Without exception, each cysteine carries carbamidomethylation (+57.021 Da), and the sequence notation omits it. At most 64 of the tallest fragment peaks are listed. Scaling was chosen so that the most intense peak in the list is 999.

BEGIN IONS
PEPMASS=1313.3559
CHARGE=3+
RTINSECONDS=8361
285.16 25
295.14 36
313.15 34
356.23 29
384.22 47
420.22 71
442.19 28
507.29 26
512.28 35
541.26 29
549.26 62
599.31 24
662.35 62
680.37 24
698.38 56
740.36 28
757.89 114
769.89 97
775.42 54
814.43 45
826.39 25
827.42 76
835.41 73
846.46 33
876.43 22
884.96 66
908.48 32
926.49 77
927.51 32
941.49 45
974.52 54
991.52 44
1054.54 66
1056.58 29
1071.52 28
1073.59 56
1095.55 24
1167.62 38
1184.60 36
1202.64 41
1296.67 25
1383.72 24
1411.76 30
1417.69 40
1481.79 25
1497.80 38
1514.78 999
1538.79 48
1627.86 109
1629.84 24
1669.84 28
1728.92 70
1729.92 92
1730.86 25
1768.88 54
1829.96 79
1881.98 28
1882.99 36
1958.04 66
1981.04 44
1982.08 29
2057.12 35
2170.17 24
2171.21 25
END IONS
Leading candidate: GVAGVQSVEVQLENQMVLVQTTLPSQEVQALLESTGR (prob. 0.99)
Modifications: none
Chemical formula: C168H285N47O59S
Precursor mass error: -0.2 ppm
Bonds covered: 27 of 36
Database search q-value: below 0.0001
Taxon: Cricetulus griseus
Ions assigned: 1514.78 [y14+], 757.89 [y14++], 1627.86 [y15+], 1729.92 [y16+ 13C], 1829.96 [y17+], 926.49 [b10+], 827.42 [b9+], 420.22 [y4+], 1728.92 [y16+], 1054.54 [b11+], 1958.04 [y18+], 662.35 [y6+], 549.26 [y5+], 1073.59 [y10+], 698.38 [b8+], 775.42 [y7+], 1768.88 [b17+], 974.52 [y9+], 1538.79 [b15+], 384.22 [b5+], 814.43 [y15++], 1981.04 [b19+], 1202.64 [y11+], 1167.62 [b12+], 1497.80 [y27-H2O++], 295.14 [internal PSQ-H2O], 1882.99 [y35-NH3++], 512.28 [b6+], 313.15 [internal PSQ], 846.46 [y8+], 908.48 [b10-H2O+], 541.26 [internal PSQEV], 1056.58 [y10-NH3+], 1881.98 [b18+], 442.19 [internal PSQE], 1669.84 [b16+], 1296.67 [b13+], 285.16 [b4+], 599.31 [b7+], 680.37 [b8-H2O+], 2170.17 [y20+]

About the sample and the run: Sampled organism(s): Cricetulus griseus. Sample conditions: strain: CHO-K1 (monoclonal antibody producing); material: cells; medium: SFM-II; treatment: temperature shift to 31 °C. Proteins were subjected to digestion with trypsin. Measured on Orbitrap Eclipse (HCD).